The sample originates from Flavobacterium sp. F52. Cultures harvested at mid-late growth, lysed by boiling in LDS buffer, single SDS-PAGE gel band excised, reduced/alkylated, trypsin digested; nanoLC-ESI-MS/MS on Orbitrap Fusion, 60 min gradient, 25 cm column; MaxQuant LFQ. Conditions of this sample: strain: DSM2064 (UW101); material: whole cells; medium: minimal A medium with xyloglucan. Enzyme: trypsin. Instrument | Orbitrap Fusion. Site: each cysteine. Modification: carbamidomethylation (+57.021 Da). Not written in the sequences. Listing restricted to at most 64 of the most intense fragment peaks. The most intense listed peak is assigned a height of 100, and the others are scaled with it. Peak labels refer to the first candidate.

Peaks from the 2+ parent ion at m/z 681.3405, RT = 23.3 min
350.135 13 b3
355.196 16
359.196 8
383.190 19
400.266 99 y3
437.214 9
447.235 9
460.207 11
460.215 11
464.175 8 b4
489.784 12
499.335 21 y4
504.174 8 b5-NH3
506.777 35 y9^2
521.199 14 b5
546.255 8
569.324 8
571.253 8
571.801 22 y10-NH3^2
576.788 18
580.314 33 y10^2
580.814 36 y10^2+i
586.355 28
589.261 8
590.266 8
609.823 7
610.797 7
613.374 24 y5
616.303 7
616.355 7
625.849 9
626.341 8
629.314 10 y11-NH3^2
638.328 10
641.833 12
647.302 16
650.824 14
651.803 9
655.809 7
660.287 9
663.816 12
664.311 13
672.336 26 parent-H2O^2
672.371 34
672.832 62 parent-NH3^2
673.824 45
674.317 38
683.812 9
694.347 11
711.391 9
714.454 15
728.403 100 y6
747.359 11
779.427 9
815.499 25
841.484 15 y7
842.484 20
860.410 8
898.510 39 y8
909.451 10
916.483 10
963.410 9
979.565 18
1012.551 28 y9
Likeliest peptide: SDFNGIDNVPKR
Estimated confidence: 99%
Molecular formula: C58H92N18O20 | Monoisotopic mass: 1360.6735 Da | Mass error: -5.2 ppm | Cleavages seen: 8 of 11 | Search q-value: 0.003 | Cleavage: one end was not made by the enzyme | Order not fixed by the main ion series: S1-D2, P10-R12